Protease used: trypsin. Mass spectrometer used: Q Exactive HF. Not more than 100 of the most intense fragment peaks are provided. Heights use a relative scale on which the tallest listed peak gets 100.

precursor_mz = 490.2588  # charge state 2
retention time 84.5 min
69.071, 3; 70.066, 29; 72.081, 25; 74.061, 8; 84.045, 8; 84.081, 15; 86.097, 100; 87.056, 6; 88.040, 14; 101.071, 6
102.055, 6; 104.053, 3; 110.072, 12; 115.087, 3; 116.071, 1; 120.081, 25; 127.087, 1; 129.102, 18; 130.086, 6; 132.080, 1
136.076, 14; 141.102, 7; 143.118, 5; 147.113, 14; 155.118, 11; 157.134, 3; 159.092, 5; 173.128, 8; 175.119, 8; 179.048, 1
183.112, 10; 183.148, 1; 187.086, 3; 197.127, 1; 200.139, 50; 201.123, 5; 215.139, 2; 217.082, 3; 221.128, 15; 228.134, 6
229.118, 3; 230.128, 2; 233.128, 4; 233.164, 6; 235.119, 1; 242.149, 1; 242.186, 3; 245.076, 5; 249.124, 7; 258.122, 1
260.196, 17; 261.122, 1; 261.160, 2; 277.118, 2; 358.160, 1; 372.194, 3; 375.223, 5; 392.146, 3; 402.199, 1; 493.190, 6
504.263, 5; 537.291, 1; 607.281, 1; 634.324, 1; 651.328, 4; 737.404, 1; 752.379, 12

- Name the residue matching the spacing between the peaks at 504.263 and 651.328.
  A gap of 147.065 fits phenylalanine (F), residue mass 147.068.

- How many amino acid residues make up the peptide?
  A total of 8 residues.

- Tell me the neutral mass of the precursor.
  978.503 Da = 2 × (m/z − 1.00728).

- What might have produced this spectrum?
  NITFEDLK (0.99)

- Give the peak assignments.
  {"y1": 147.11, "y2": 260.20, "y3": 375.22, "y4": 504.26, "y5": 651.33, "y6": 752.38, "b2": 228.13, "y1-H2O": 129.10, "y1-NH3": 130.09, "y2-H2O": 242.19, "a1": 87.06, "a2": 200.14, "int(IT-H2O)": 197.13, "int(DL-CO)": 201.12, "int(IT)": 215.14, "int(ED-CO)": 217.08, "int(TF-CO)": 221.13, "int(DL)": 229.12, "int(ED)": 245.08, "int(TF)": 249.12, "int(FE)": 277.12, "int(EDL)": 358.16, "int(FED)": 392.15, "int(TFED)": 493.19, "imm(T)": 74.06, "imm(E-H2O)": 84.05, "imm(K-NH3)": 84.08, "imm(L/I)": 86.10, "imm(D)": 88.04, "imm(E)": 102.06, "imm(F)": 120.08}

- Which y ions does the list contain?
  y1, y2, y3, y4, y5 and y6.

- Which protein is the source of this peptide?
  Inactive UDP-glycosyltransferase 79A6 (FG2, U3THC0), residues 159 to 166 (shared; other genes: 2).